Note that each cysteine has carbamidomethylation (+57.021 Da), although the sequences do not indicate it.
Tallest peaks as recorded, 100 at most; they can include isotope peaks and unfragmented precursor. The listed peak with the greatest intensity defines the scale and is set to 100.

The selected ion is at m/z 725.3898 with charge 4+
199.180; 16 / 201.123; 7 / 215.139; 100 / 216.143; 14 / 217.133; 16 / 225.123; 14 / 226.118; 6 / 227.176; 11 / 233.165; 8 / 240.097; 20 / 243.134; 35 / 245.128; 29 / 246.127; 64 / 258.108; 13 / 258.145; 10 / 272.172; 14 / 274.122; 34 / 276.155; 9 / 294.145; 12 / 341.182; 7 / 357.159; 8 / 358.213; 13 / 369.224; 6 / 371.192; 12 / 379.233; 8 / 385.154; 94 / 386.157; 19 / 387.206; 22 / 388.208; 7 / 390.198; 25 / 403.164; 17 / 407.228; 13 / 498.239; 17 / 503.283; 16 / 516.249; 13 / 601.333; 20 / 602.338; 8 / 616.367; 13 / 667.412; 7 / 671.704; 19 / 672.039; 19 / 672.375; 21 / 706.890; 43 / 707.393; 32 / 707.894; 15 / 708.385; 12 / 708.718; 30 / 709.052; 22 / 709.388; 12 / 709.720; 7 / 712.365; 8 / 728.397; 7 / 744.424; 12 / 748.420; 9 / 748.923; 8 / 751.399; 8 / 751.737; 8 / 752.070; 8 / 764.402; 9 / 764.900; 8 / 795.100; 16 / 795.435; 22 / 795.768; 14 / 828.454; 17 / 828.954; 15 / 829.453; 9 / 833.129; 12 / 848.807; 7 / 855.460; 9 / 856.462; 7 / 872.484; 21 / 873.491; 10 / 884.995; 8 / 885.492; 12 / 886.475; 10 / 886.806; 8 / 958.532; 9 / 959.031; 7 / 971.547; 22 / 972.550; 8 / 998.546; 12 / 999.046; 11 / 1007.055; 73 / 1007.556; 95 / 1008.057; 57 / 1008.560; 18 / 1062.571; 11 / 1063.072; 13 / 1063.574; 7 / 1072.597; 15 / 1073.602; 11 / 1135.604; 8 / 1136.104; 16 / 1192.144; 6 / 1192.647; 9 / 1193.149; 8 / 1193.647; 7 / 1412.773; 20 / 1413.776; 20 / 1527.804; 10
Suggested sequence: EICLLEQPFIKDPDKTVQQLLNEK
ID confidence: 99%
Theoretical neutral mass: 2897.5208 Da
Precursor mass error: +3.2 ppm
Bonds covered: 18 of 23
Source protein: Elongation factor Ts (tsf, A3DE58)
Protein's organism: Acetivibrio thermocellus
Neutral mass: 2897.530 Da
Peaks accounted for: 199.180 [internal LL-CO]; 201.123 [internal TV]; 215.139 [a2]; 216.143 [a2 M+1]; 217.133 [internal PF-CO]; 225.123 [b2-H2O]; 226.118 [internal QP]; 227.176 [internal LL]; 240.097 [internal EQ-H2O]; 243.134 [b2]; 245.128 [internal PF]; 246.127 [internal IC-CO]; 258.108 [internal EQ]; 258.145 [y2-H2O]; 274.122 [internal IC]; 276.155 [y2]; 341.182 [internal KDP]; 358.213 [internal PFI]; 371.192 [internal LEQ]; 385.154 [b3-H2O]; 386.157 [b3-H2O M+1]; 387.206 [internal ICL]; 388.208 [internal ICL M+1]; 390.198 [y3]; 403.164 [b3]; 498.239 [b4-H2O]; 503.283 [y4]; 516.249 [b4]; 601.333 [internal PFIKD]; 602.338 [internal PFIKD M+1]; 616.367 [y5]; 671.704 [y17 3+]; 672.039 [y17 3+ M+1]; 672.375 [y17 3+ M+2]; 706.890 [y12 2+]; 707.393 [y12 2+ M+1]; 707.894 [y12 2+ M+2]; 744.424 [y6]; 764.402 [y13 2+]; 764.900 [y13 2+ M+1]; 795.100 [y20 3+]; 795.435 [y20 3+ M+1]; 795.768 [y20 3+ M+2]; 828.454 [y14 2+]; 828.954 [y14 2+ M+1]; 829.453 [y14 2+ M+2]; 855.460 [y7-NH3]; 856.462 [y7-NH3 M+1]; 872.484 [y7]; 873.491 [y7 M+1]; 884.995 [y15 2+]; 885.492 [y15 2+ M+1]; 958.532 [y16 2+]; 959.031 [y16 2+ M+1]; 971.547 [y8]; 972.550 [y8 M+1]; 998.546 [y17-NH3 2+]; 999.046 [y17-NH3 2+ M+1]; 1007.055 [y17 2+]; 1007.556 [y17 2+ M+1]; 1008.057 [y17 2+ M+2]; 1008.560 [y17 2+ M+3]; 1062.571 [y18-NH3 2+]; 1063.072 [y18-NH3 2+ M+1]; 1063.574 [y18-NH3 2+ M+2]; 1072.597 [y9]; 1073.602 [y9 M+1]; 1135.604 [y19 2+]; 1136.104 [y19 2+ M+1]; 1192.144 [y20 2+]; 1192.647 [y20 2+ M+1]; 1193.149 [y20 2+ M+2]; 1193.647 [y20 2+ M+3]; 1412.773 [y12]; 1413.776 [y12 M+1]; 1527.804 [y13]

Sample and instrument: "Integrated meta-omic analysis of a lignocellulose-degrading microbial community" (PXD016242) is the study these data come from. Recorded for this sample: organism: SEM1b microbial consortium (Ruminiclostridium thermocellum, Coprothermobacter proteolyticus, Methanothermobacter thermautotrophicus and others); material: cells from culture; medium: spruce cellulose medium; time: 13 h. The enzyme used for digestion was trypsin. Peptides were fragmented with HCD and the spectra were recorded on Q Exactive.